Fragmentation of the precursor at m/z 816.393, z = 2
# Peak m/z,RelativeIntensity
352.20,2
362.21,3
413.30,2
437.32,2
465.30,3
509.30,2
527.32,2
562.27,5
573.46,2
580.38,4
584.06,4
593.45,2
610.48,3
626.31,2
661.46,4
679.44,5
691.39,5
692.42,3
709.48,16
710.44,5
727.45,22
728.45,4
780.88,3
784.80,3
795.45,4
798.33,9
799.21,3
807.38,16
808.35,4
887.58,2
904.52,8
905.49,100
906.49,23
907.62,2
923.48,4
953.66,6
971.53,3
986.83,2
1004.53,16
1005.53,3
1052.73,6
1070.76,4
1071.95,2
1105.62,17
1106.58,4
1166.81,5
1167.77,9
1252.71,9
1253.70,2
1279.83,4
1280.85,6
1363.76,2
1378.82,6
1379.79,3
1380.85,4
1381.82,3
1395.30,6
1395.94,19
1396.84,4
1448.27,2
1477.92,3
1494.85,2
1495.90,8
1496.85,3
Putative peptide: K[+8.0142]DQFTVPFVC[+57.0215]GC[+57.0215]R[+10.0083]
Confidence: 0.99
Alternatives: none found
Mods: a heavy SILAC label on K1, carbamidomethylation on C10, carbamidomethylation on C12 and a heavy SILAC label on R13
Elemental formula: C58[13C]12H108N14[15N]6O20S2
Monoisotopic mass: 1630.7715 Da
Intensity explained: 66%
Bond coverage: 8 of 12
Species: Staphylococcus aureus
Precursor neutral mass: 1630.771 Da
Order not fixed by the main ion series: P7-F8, C10-R13
Identified fragments: a3 = 352.20 | b3-H2O = 362.21 | b4-H2O = 509.30 | b4 = 527.32 | y4 = 562.27 | b5-H2O = 610.48 | y5 = 661.46 | b6-H2O = 709.48 | b6 = 727.45 | b6 13C = 728.45 | precursor-H2O²⁺ = 807.38 | y7 = 905.49 | y7 13C = 906.49 | b8-H2O = 953.66 | b8 = 971.53 | y8 = 1004.53 | y8 13C = 1005.53 | b9-H2O = 1052.73 | b9 = 1070.76 | b9 13C = 1071.95 | y9 = 1105.62 | y9 13C = 1106.58 | y10 = 1252.71 | y10 13C = 1253.70 | y11 = 1380.85 | y11 13C = 1381.82 | y12 = 1495.90 | y12 13C = 1496.85

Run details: The biological source of the sample is Staphylococcus aureus subsp. aureus str. Newman. Experimental condition: strain: Newman; material: cells; medium: chemically defined medium without methionine; treatment: methionine addition after methionine deprivation; dose: 10 mM methionine. Proteolytic enzyme: trypsin. Fragment masses are of low resolution, good to about 0.5 m/z.